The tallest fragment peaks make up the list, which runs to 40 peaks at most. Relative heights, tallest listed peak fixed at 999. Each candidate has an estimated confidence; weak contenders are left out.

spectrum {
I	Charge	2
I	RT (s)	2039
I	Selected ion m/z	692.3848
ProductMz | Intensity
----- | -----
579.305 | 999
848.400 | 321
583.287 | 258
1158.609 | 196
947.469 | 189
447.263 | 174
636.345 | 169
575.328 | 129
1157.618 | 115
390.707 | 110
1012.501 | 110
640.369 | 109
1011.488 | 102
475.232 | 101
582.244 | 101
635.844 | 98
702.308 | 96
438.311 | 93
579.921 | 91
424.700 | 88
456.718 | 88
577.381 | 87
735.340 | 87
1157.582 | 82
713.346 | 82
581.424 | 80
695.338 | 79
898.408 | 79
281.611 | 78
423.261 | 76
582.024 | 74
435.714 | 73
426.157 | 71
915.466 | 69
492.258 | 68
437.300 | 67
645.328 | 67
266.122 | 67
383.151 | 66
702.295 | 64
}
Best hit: LLPLVHQC[Carbamidomethyl]YLK (99%)
Mods: carbamidomethylation on C8 | Formula: C65H106N16O15S | Theoretical neutral mass: 1382.7744 Da | Mass error: -14.0 ppm | Explained intensity: 47% | Cleavages seen: 6 of 10 | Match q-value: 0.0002 | Observed mass: 1382.755 Da
Peak labels: 423.261 (y3), 583.287 (y4), 848.400 (y6), 424.700 (y6(2+)), 947.469 (y7), 1157.618 (y9), 579.305 (y9(2+)), 635.844 (y10(2+)), 437.300 (b4), 266.122 (internal-HQ), 575.328 (internal-PLVHQ)

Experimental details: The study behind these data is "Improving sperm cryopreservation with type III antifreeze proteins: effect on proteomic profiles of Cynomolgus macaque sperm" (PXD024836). Recorded for this sample: organism: Macaca fascicularis; material: sperm. Protein digestion was performed with trypsin. Instrument | timsTOF Pro.